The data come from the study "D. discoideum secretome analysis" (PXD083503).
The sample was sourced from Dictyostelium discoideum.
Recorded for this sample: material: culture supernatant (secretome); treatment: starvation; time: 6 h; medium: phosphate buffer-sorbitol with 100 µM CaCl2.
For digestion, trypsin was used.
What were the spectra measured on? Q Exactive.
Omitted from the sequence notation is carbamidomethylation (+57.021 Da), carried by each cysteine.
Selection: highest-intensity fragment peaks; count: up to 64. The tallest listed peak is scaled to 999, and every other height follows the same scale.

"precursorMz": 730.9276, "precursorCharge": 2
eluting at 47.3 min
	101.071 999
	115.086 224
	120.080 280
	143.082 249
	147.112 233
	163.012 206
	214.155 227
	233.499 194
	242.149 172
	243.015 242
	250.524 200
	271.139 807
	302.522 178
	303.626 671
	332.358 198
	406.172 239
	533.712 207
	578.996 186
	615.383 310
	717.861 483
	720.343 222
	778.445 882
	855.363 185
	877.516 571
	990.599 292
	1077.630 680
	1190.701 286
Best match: AAQLSLVYNQLIK, probability 99%
Modified residues: none | Theoretical neutral mass: 1459.8399 Da | Mass error: +0.5 ppm | Intensity explained: 64% | Source protein: Saposin B-type domain-containing protein (DDB_G0272785, Q86B07) | Position in protein: 465-477 | Taxon: Dictyostelium discoideum | Precursor neutral mass: 1459.841 Da | Stretches of unproven order: N9-I12
Matched peaks: 101.07 -> imm(Q); 778.45 -> y6; 271.14 -> b3; 1077.63 -> y9; 877.52 -> y7; 615.38 -> y5; 990.60 -> y8; 1190.70 -> y10; 143.08 -> b2; 406.17 -> int(YNQ); 147.11 -> y1; 214.16 -> int(QL-CO); 115.09 -> a2; 242.15 -> int(QL)